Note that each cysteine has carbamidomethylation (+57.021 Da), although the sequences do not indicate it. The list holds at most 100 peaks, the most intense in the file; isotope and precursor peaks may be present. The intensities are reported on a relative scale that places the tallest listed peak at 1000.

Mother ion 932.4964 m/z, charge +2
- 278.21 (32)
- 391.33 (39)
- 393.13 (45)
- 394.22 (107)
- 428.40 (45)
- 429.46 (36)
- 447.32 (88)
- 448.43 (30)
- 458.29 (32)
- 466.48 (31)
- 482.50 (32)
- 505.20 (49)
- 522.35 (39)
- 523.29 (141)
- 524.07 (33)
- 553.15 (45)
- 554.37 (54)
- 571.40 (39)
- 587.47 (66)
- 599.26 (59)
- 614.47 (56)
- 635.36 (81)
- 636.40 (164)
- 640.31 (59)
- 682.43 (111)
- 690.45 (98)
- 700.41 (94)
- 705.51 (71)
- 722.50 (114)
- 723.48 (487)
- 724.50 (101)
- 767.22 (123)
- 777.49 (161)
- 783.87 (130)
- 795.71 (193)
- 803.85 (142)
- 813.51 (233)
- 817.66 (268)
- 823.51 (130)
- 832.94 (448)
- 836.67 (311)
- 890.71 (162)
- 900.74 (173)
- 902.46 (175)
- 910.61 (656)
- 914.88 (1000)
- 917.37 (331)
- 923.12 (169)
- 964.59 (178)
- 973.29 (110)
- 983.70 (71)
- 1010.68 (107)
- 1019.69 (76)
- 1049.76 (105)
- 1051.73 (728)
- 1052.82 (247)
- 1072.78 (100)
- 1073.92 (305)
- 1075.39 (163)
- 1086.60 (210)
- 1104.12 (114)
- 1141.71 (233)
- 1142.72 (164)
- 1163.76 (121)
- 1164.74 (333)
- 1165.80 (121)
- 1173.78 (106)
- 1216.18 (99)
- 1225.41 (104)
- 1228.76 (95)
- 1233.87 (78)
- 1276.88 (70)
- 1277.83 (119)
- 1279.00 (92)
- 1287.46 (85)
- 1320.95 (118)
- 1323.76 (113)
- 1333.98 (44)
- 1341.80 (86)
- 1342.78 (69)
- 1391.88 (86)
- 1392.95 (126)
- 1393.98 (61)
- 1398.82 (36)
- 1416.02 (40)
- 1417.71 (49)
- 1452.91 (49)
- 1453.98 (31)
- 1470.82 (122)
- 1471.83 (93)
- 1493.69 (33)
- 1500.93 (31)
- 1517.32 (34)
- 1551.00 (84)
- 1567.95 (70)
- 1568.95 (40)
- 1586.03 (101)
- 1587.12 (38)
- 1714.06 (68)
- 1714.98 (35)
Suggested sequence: AELGTDLLSQLSLEDQK[Label:2H(4)] - 99%
Modified residues: a SILAC label on K17 | Elemental formula: C79H130[2H]4N20O31 | Precursor mass error: +0.4 ppm | Bonds covered: 14 of 16 | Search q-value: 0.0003 | Protein match: Structural maintenance of chromosomes protein 3 (SMC3, Q9UQE7) | Organism: Homo sapiens | Observed mass: 1862.978 Da
Fragment ions: y9 1051.73, y6 723.48, y15++ 832.94, y10 1164.74, y7 836.67, y9 13C 1052.82, b8 813.51, b11 1141.71, y8 964.59, y5 636.40, b11 13C 1142.72, y4 523.29, y12 1392.95, b14 1470.82, y10 13C 1165.80, y11 1277.83, b13-H2O 1323.76, b7-H2O 682.43, b10-H2O 1010.68, y3 394.22, b15 1586.03, y6 13C 724.50, b12 1228.76, b7 700.41, b14 13C 1471.83, y11 13C 1279.00, b13 1341.80, y14 1551.00, y6-H2O 705.51, b15-H2O 1567.95, b13 13C 1342.78, b16 1714.06, b6 587.47, y12 13C 1393.98, b14-H2O 1452.91, b15 13C 1587.12, b16 13C 1714.98

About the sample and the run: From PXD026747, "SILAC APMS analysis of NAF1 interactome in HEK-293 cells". Taxon: Homo sapiens. Experimental condition: strain: Flp-In T-REx 293; material: cells; time: 3 h induction. Proteins were proteolysed with trypsin. Instrument used: LTQ Orbitrap Elite. Low-resolution MS/MS; allow 0.5 m/z on fragment masses.